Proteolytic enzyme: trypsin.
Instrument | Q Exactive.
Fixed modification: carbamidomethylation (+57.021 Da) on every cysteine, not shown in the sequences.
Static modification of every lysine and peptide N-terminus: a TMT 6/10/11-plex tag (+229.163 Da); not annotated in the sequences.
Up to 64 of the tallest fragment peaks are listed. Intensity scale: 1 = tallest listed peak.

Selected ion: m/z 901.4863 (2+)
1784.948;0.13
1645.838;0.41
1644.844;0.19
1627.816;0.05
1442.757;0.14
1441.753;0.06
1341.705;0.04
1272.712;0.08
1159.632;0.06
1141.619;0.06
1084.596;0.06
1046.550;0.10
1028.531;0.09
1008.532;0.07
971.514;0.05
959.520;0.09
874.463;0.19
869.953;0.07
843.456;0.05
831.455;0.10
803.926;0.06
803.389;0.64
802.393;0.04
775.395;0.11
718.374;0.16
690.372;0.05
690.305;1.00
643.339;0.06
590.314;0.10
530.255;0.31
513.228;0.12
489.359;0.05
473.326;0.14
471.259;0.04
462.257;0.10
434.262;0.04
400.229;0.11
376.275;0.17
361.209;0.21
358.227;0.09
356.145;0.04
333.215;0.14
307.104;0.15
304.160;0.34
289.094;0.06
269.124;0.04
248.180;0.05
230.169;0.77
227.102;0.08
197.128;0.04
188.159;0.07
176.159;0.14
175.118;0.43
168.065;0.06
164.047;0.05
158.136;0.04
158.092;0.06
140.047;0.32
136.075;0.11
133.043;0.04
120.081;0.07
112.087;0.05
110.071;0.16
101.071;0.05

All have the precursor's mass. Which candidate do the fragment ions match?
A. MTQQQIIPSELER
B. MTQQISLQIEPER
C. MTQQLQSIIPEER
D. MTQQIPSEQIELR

Option: C; peptide: MTQQLQSIIPEER. Match counts for b and y ions: 10 for A, 14 for B, 17 for C and 10 for D.

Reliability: 99%
Matched peaks:
| m/z | ion |
|---|---|
| 101.071 | Q immonium |
| 112.087 | R-NH3 immonium |
| 158.092 | y1-NH3 |
| 175.118 | y1 |
| 230.169 | tag ion |
| 304.160 | y2 |
| 333.215 | a1 |
| 356.145 | internal PEE |
| 361.209 | b1 |
| 434.262 | a2 |
| 462.257 | b2 |
| 513.228 | y4-NH3 |
| 530.255 | y4 |
| 590.314 | b3 |
| 643.339 | y5 |
| 718.374 | b4 |
| 831.455 | b5 |
| 843.456 | y7 |
| 959.520 | b6 |
| 971.514 | y8 |
| 1028.531 | b7-H2O |
| 1046.550 | b7 |
| 1084.596 | y9 |
| 1141.619 | b8-H2O |
| 1159.632 | b8 |
| 1272.712 | b9 |
| 1441.753 | y12 |